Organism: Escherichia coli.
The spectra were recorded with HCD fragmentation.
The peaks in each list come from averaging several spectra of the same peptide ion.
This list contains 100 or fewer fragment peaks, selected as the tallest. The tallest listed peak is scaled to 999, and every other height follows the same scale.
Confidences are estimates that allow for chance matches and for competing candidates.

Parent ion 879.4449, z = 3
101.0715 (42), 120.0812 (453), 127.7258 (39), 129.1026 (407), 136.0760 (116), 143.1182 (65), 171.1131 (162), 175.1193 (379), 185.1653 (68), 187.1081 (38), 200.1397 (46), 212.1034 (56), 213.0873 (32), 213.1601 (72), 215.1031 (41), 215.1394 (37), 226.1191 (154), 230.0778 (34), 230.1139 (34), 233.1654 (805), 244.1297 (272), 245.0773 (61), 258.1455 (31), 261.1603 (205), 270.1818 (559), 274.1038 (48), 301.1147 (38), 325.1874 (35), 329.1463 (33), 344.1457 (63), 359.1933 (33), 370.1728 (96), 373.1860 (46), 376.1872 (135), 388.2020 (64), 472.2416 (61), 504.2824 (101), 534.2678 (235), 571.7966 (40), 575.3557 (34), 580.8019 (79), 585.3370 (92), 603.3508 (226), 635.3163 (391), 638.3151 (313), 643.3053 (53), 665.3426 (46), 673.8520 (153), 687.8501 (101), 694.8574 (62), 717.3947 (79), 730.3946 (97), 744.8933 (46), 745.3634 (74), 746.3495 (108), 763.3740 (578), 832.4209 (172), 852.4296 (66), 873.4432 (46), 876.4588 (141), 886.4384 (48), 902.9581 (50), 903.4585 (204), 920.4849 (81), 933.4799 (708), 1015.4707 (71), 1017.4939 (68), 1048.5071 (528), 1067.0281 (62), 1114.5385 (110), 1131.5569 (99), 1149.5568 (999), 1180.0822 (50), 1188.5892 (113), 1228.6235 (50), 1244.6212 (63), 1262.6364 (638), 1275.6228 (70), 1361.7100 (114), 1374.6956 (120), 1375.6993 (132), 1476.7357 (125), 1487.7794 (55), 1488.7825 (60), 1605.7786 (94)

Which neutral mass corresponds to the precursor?
Computed: 2635.313 Da. Method: (m/z − 1.00728) × 3.

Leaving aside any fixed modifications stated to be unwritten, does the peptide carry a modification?
No, none.

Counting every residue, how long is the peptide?
It contains 23 residues.

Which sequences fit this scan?
FIDKVNDAKEDVLTDGIQTFPDR (99%)

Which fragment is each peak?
[(1149.5568, "y10"), (233.1654, "a2"), (933.4799, "y8"), (1262.6364, "y11"), (763.3740, "y6"), (1048.5071, "y9"), (120.0812, "immonium F"), (635.3163, "y5"), (175.1193, "y1"), (638.3151, "b11++"), (244.1297, "b4-NH3++"), (534.2678, "y4"), (603.3508, "b5"), (261.1603, "b2"), (903.4585, "b8"), (832.4209, "b7"), (171.1131, "internal-GI"), (876.4588, "y7"), (376.1872, "b3"), (1375.6993, "b12 isotope"), (1476.7357, "y13"), (1374.6956, "b12"), (1361.7100, "y12"), (1188.5892, "y21++"), (746.3495, "y6-NH3"), (504.2824, "b4"), (687.8501, "b12++"), (370.1728, "y3-NH3"), (1605.7786, "y14"), (585.3370, "b5-H2O"), (580.8019, "b10++"), (717.3947, "b6"), (745.3634, "y6-H2O"), (213.1601, "internal-VL"), (1275.6228, "b11"), (1017.4939, "y18++"), (185.1653, "internal-VL-CO"), (852.4296, "b15++"), (143.1182, "internal-GI-CO"), (1244.6212, "y11-H2O"), (344.1457, "internal-EDV"), (1067.0281, "y19++"), (472.2416, "internal-KEDV"), (245.0773, "internal-ED"), (1488.7825, "b13 isotope"), (212.1034, "internal-QT-H2O"), (1487.7794, "b13"), (1180.0822, "y21-NH3++"), (902.9581, "y16++"), (274.1038, "internal-TDG"), (886.4384, "b8-NH3"), (873.4432, "p-H2O+++"), (373.1860, "y6-H2O++"), (200.1397, "internal-AK"), (101.0715, "immonium Q"), (215.1031, "internal-DV"), (571.7966, "b10-H2O++"), (301.1147, "internal-NDA"), (187.1081, "internal-DV-CO"), (215.1394, "internal-LT"), (230.1139, "internal-QT"), (575.3557, "a5"), (230.0778, "internal-ND"), (329.1463, "internal-VND"), (213.0873, "internal-PD"), (258.1455, "internal-KE")]

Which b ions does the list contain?
b2, b3, b4, b5, b6, b7, b8, b10, b11, b12, b13 and b15.